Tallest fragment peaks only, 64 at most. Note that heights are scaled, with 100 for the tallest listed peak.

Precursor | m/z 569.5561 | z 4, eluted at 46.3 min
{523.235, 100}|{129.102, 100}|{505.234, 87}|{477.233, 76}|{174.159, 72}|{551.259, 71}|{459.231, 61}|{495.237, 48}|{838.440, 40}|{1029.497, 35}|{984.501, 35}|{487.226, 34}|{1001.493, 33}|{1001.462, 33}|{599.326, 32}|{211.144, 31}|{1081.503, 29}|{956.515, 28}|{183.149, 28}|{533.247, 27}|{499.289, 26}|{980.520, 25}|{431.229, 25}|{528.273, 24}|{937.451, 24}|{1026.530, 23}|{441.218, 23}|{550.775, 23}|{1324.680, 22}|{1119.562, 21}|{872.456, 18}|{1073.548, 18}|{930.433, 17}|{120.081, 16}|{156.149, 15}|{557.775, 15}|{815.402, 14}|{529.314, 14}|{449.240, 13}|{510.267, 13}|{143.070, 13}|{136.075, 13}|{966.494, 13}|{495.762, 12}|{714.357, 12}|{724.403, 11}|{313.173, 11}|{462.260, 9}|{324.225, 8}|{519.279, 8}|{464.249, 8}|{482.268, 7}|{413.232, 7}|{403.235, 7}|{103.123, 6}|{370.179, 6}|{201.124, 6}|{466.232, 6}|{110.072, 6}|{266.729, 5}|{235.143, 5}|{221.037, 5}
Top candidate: KDGGLGPVNIPLIADTN(deam)HSLSR
Match confidence: almost certain
PTMs: deamidation on N17; Formula: C98H163N29O33; Calculated monoisotopic mass: 2274.1968 Da; Mass error: -0.7 ppm; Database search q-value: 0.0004; Observed mass: 2274.195 Da; Residues whose order the peaks leave open: K1-G6, P11-L12, S19-R22
Ion assignments: 110.072 = immonium H, 313.173 = b(7)++, 462.260 = y(4), 510.267 = b(6)-H2O, 528.273 = b(6), 557.775 = y(10)++, 599.326 = y(5), 714.357 = y(6), 724.403 = b(8), 815.402 = y(7), 838.440 = b(9), 930.433 = y(8), 1001.462 = y(9), 1324.680 = y(12)

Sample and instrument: Digestion of the proteins employed trypsin.